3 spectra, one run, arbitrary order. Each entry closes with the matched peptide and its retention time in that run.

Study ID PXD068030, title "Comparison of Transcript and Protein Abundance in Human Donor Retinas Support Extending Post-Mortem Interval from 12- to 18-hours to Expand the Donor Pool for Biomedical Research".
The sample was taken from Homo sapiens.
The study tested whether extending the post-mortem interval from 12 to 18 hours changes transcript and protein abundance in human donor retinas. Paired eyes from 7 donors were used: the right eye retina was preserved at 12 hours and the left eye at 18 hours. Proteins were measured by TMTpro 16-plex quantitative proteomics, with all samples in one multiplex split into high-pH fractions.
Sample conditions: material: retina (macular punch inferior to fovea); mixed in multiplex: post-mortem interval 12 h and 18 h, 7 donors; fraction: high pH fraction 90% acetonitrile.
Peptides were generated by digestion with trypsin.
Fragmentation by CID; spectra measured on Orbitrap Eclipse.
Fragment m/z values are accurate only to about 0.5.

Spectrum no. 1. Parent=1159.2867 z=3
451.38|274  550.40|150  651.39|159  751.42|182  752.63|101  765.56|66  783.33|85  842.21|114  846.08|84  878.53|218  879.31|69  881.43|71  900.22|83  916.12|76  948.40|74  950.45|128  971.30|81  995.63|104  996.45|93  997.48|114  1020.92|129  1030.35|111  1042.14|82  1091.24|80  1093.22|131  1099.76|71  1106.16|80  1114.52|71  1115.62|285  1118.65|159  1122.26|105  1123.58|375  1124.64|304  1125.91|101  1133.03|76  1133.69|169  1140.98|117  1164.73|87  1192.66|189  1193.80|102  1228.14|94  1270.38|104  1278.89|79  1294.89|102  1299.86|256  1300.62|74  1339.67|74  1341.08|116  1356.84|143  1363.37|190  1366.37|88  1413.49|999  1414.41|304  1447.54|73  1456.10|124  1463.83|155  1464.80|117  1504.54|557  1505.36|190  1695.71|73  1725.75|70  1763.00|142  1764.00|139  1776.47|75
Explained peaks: {"451.38": "y1", "550.40": "y2", "651.39": "y3", "878.53": "y5", "1192.66": "y8", "1339.67": "y9", "1363.37": "y22 2+", "751.42": "b4", "995.63": "b6", "1123.58": "b7", "1463.83": "b11", "1763.00": "b14", "1299.86": "b21 2+", "1356.84": "b22 2+", "1413.49": "b23 2+", "1091.24": "y17-H2O 2+", "1133.69": "b18-H2O 2+", "1504.54": "b25-H2O 2+", "1124.64": "b7 iso1", "1193.80": "y8 iso1", "1464.80": "b11 iso1", "1764.00": "b14 iso1"}
What it could be:
* [TMTpro]-EAVFPFQPGSVAEVC[Carbamidomethyl]ITFDQANLTVK[TMTpro], confident, 99%
RT (min): 104.2

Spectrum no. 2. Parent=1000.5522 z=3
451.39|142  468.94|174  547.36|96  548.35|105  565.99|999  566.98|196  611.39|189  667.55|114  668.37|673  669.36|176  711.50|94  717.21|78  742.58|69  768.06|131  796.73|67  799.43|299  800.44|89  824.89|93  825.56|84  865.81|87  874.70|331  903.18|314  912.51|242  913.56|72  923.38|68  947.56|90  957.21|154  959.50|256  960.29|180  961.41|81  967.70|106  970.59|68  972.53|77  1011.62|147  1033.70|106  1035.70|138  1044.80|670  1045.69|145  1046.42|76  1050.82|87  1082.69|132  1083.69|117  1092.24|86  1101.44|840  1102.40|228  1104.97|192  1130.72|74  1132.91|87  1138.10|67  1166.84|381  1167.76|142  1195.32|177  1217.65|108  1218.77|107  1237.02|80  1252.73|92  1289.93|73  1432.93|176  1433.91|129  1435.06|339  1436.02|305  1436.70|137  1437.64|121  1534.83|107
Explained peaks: {"451.39": "y1", "611.39": "y2", "668.37": "y3", "799.43": "y4", "912.51": "y5", "1011.62": "y6", "1082.69": "y7", "1252.73": "y9", "547.36": "b2", "1217.65": "b9", "711.50": "b11 2+", "1534.83": "b12", "768.06": "b12 2+", "796.73": "b13 2+", "824.89": "b14 2+", "874.70": "b15 2+", "903.18": "b16 2+", "959.50": "b17 2+", "1044.80": "b19 2+", "1101.44": "b20 2+", "1166.84": "b21 2+", "1195.32": "b22 2+", "1035.70": "b19-H2O 2+", "1092.24": "b20-H2O 2+", "669.36": "y3 iso1", "800.44": "y4 iso1", "913.56": "y5 iso1"}
What it could be:
* [TMTpro]-LEPGSVC[Carbamidomethyl]AVFGLGGVGLAVIMGC[Carbamidomethyl]K[TMTpro], confident, 99%
RT (min): 118.4

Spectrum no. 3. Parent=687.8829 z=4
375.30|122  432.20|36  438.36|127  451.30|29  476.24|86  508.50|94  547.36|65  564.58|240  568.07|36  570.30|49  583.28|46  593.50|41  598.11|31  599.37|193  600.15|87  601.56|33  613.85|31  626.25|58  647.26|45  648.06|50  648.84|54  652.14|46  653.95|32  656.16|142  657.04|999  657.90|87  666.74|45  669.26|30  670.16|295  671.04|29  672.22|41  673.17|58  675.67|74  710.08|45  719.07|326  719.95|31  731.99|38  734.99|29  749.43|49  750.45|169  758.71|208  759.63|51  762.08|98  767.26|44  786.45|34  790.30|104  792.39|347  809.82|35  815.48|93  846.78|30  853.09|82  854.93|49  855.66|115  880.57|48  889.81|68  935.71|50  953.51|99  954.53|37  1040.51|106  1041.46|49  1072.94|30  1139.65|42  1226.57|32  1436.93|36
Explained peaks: {"375.30": "y3", "476.24": "y4", "547.36": "y5", "790.30": "y7", "953.51": "y8", "1040.51": "y9", "1139.65": "y10", "570.30": "y10 2+", "1226.57": "y11", "613.85": "y11 2+", "670.16": "y12 2+", "719.07": "y13 2+", "583.28": "b2", "880.57": "b5", "657.04": "b6 2+", "762.08": "b8 2+", "749.43": "b4-H2O", "954.53": "y8 iso1", "1041.46": "y9 iso1"}
What it could be:
* [TMTpro]-YDPSLK[TMTpro]PLSVSYDQATSLR, confident, 99%
RT (min): 71.1